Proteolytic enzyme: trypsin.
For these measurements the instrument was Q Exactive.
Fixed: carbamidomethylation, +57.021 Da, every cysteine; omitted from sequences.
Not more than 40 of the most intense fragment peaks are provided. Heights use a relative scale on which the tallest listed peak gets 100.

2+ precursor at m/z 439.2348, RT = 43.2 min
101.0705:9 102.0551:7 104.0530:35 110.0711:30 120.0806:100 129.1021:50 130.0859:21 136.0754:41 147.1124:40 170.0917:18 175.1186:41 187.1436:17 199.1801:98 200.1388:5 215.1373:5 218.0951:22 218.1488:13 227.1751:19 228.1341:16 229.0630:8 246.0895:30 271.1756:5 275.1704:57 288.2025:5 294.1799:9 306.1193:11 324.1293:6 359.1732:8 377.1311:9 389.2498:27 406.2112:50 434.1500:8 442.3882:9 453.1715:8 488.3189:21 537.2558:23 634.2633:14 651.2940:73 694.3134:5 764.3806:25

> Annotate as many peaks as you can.
199.1801 a2, 651.2940 y6, 275.1704 y3, 129.1021 y1-H2O, 406.2112 y4, 147.1124 y1, 104.0530 immonium M, 246.0895 internal-NM, 764.3806 y7, 537.2558 y5, 218.0951 internal-NM-CO, 130.0859 y1-NH3, 227.1751 b2, 228.1341 internal-LN, 634.2633 y6-NH3, 218.1488 y2, 377.1311 internal-NMM, 359.1732 internal-LNM, 434.1500 internal-NMMG, 200.1388 y2-H2O

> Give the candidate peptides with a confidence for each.
LLNMMGAK (99%)
Likely co-fragmented peptide: EGHEIGAMVTLR, 3+, precursor 438.23. Ions: 175.1186 y1, 288.2025 y2, 324.1293 b3, 389.2498 y3, 453.1715 b4, 488.3189 y4, 694.3134 b7